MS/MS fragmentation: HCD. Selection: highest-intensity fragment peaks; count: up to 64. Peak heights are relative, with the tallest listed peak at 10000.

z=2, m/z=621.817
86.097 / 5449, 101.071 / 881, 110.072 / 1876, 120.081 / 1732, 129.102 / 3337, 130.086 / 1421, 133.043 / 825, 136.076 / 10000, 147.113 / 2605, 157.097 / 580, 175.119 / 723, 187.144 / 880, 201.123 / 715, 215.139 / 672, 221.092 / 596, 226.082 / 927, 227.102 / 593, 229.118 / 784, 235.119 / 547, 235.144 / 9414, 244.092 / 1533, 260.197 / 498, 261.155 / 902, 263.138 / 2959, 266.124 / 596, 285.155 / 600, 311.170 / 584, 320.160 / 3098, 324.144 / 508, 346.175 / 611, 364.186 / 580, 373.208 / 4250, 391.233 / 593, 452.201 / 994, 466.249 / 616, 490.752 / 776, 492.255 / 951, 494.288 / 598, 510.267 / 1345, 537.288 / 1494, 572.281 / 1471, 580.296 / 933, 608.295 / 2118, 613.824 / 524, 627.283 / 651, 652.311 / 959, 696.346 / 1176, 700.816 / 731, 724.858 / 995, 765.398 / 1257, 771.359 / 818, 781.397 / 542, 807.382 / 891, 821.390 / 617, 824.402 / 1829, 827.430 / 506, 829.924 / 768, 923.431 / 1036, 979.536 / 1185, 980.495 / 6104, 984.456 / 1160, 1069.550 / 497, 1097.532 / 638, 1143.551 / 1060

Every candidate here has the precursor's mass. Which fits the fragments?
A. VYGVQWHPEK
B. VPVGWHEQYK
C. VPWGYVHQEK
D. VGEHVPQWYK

VYGVQWHPEK, option A.

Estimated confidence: 99%
Fragment assignments: 136.076 -> Imm-Y, 235.144 -> a2+, 980.495 -> y8+, 373.208 -> y3+, 129.102 -> y1-H2O+, 320.160 -> b3+, 263.138 -> b2+, 147.113 -> y1+, 110.072 -> Imm-H, 824.402 -> y6+, 572.281 -> y9++, 130.086 -> y1-NH3+, 510.267 -> y4+, 696.346 -> y5+, 1143.551 -> y9+, 452.201 -> int. QWH, 492.255 -> y4-H2O+, 807.382 -> y6-NH3+, 101.071 -> Imm-Q, 490.752 -> y8++, 285.155 -> int. GVQ, 221.092 -> int. YG, 227.102 -> int. PE, 157.097 -> int. GV, 235.119 -> int. HP, 324.144 -> int. WH
Probable co-eluting peptide: YVTIIDAPGHR/2 at m/z 621.33, with 175.119 -> y1+, 364.186 -> b3+, 466.249 -> y4+, 537.288 -> y5+, 652.311 -> y6+, 765.398 -> y7+, 979.536 -> y9+